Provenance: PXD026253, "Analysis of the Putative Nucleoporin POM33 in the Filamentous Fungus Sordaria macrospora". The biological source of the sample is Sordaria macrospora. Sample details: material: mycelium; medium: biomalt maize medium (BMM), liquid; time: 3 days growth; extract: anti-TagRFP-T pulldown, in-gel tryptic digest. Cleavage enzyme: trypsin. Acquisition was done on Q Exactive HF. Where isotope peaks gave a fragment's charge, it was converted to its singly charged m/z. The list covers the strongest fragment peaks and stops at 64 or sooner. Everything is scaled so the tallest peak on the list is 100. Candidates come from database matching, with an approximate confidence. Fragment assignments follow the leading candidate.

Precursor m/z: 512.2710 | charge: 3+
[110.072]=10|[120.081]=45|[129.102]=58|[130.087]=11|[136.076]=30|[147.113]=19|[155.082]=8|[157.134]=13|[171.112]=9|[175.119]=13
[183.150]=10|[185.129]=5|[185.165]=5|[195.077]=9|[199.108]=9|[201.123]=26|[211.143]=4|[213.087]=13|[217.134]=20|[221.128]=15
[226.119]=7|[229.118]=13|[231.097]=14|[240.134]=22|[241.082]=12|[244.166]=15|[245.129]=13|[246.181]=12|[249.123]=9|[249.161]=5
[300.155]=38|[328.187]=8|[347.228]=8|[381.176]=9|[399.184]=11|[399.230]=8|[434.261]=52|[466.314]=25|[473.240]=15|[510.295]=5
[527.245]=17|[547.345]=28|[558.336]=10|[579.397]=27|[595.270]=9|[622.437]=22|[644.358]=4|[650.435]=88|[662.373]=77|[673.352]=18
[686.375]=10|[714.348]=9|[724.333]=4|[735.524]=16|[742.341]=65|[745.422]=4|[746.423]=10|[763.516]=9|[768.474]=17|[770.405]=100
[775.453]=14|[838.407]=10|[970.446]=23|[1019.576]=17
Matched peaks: 120.081 [imm F] | 129.102 [y1-H2O] | 130.087 [y1-NH3] | 147.113 [y1] | 231.097 [a2] | 241.082 [b2-H2O] | 246.181 [y2] | 347.228 [y3] | 434.261 [y4] | 473.240 [internal PFLD] | 510.295 [y9++] | 547.345 [y5] | 595.270 [b5-H2O] | 644.358 [y6-H2O] | 662.373 [y6] | 673.352 [internal PFLDIS] | 742.341 [b6-H2O] | 775.453 [y7] | 970.446 [b8-H2O] | 1019.576 [y9]
ID: EEEKPFLDISTVK (99%)
Modified residues: none | Calculated mass: 1533.7926 Da | Mass error: -1.0 ppm | Matched intensity: 41% | Bonds covered: 8 of 12 | Taxon: Sordaria macrospora | Precursor neutral mass: 1533.791 Da | Order not shown by the fragments: E1-K4, P5-F6